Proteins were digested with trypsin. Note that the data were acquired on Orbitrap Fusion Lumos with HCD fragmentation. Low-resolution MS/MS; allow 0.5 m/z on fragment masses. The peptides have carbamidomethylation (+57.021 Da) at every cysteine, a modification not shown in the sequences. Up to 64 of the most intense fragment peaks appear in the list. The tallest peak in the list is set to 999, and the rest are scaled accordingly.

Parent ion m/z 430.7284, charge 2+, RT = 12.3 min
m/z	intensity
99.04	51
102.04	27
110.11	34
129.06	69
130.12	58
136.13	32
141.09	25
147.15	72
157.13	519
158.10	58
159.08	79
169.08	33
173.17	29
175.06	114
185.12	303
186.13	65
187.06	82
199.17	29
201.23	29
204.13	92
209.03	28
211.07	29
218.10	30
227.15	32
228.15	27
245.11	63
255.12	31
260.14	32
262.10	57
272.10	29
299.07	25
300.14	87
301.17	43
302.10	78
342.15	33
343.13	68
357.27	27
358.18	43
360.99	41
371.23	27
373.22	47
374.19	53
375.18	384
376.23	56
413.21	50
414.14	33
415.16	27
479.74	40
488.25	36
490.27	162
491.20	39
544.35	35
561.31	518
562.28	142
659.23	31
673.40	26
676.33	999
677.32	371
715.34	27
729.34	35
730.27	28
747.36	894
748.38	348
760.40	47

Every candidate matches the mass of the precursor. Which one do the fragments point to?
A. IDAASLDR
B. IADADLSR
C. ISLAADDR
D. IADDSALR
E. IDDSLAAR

B, which is IADADLSR. Tally of matched b and y ions: 7 for A, 11 for B, 4 for C, 8 for D and 4 for E.

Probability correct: 99%
Annotation: 175.06 (y1) | 262.10 (y2) | 375.18 (y3) | 490.27 (y4) | 561.31 (y5) | 676.33 (y6) | 747.36 (y7) | 185.12 (b2) | 300.14 (b3) | 371.23 (b4) | 245.11 (y2-NH3) | 358.18 (y3-NH3) | 729.34 (y7-H2O) | 157.13 (a2) | 272.10 (a3) | 376.23 (y3 M+1) | 491.20 (y4 M+1) | 562.28 (y5 M+1) | 677.32 (y6 M+1) | 748.38 (y7 M+1)